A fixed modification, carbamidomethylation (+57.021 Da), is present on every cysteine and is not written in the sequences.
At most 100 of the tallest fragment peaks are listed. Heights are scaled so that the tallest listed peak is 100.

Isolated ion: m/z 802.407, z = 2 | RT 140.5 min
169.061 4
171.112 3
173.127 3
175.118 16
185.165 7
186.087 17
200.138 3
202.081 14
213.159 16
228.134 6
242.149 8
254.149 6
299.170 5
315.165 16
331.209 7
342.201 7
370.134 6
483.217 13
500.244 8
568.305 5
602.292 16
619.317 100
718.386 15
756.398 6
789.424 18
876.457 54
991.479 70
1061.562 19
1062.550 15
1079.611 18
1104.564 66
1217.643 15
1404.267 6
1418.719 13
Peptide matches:
  GQSNLLDSAVPAFER [secure, 99%]
Elemental formula: C69H110N20O24; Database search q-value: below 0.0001; Organism: Pseudomonas aeruginosa; Observed mass: 1602.799 Da; Order not fixed by the main ion series: G1-Q2, S3-N4, P11-E14
Fragment matches: b2-NH3 at 169.06, int(AV) at 171.11, y1 at 175.12, b2 at 186.09, int(NL-CO) at 200.14, int(SN) at 202.08, int(NL) at 228.13, int(SNL) at 315.17, int(LLD) at 342.20, b4-NH3 at 370.13, b5-NH3 at 483.22, b5 at 500.24, y5-NH3 at 602.29, y5 at 619.32, y6 at 718.39, y7 at 789.42, y8 at 876.46, y9 at 991.48, y10 at 1104.56, y11 at 1217.64, y13 at 1418.72

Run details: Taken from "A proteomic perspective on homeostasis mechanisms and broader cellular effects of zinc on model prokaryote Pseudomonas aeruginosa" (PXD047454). The sample derives from Pseudomonas aeruginosa PAO1. Conditions of this sample: material: cells; medium: M9 minimal medium; time: 16 h (mid-log phase). Digest: trypsin. The mass spectrometer was Q Exactive.